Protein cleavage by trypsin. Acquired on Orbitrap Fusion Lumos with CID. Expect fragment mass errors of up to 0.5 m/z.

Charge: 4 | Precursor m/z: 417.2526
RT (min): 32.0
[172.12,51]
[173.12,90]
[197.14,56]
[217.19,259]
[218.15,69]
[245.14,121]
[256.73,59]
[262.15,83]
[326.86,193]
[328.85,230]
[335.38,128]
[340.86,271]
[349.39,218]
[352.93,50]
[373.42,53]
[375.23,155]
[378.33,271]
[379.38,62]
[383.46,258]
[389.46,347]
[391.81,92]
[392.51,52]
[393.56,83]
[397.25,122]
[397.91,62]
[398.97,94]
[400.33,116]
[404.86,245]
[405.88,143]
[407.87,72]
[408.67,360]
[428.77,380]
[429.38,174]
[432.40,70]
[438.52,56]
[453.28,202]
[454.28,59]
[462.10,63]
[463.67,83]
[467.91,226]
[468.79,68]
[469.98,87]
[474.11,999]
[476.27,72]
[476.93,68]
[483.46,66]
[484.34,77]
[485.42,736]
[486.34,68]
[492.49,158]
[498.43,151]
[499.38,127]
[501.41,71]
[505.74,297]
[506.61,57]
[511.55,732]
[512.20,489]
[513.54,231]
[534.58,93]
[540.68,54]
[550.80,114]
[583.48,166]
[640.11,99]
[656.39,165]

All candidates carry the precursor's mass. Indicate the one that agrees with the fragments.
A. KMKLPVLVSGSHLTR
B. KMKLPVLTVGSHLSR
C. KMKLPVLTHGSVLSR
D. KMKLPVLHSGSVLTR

Final answer: B, KMKLPVLTVGSHLSR.

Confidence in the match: 99%
What each peak is: y9 2+ 485.42, y4 512.20, y8 2+ 428.77, y11 3+ 389.46, b9 2+ 505.74, y7 2+ 378.33, y6 2+ 328.85, b6 2+ 349.39, y11 2+ 583.48, y6 656.39, y3 375.23, y2-NH3 245.14, y12 2+ 640.11, b10 2+ 534.58, y2 262.15, b4-NH3 484.34, b4 501.41